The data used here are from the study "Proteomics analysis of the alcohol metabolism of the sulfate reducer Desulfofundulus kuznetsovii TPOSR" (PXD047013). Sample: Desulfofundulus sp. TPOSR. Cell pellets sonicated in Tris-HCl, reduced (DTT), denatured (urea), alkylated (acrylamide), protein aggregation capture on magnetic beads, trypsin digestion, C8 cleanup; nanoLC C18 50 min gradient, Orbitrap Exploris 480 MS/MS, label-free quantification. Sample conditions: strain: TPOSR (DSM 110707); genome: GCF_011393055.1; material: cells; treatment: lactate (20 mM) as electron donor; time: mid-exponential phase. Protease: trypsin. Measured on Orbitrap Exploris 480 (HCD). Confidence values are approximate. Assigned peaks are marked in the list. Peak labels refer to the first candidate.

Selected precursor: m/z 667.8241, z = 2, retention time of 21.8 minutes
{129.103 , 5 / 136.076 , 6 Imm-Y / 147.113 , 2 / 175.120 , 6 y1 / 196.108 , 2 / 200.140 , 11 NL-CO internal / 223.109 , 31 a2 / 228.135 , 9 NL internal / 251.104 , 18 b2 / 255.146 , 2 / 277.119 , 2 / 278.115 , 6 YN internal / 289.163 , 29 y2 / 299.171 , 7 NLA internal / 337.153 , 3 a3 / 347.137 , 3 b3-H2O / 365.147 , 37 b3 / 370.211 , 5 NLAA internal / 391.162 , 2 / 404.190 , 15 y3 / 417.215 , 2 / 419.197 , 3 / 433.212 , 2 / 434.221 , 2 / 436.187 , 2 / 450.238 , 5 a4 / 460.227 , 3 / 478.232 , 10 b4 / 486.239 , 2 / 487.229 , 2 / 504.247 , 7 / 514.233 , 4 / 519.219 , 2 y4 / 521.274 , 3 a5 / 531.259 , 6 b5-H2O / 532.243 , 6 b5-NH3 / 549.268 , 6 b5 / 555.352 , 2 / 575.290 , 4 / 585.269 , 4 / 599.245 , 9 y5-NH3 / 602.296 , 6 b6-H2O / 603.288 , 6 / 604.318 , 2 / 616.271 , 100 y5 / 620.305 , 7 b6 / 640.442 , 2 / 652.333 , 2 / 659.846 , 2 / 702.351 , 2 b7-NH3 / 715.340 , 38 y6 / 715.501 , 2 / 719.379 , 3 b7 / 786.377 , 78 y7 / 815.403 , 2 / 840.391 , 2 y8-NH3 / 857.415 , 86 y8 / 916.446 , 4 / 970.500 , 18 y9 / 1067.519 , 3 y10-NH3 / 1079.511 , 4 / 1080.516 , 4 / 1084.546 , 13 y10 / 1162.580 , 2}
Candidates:
#1 SYNLAAVPDDNR (confidence 99%)
Calculated mass: 1333.6262 Da | Intensity explained: 87% | Bonds covered: 10 of 11 | Neutral mass: 1333.634 Da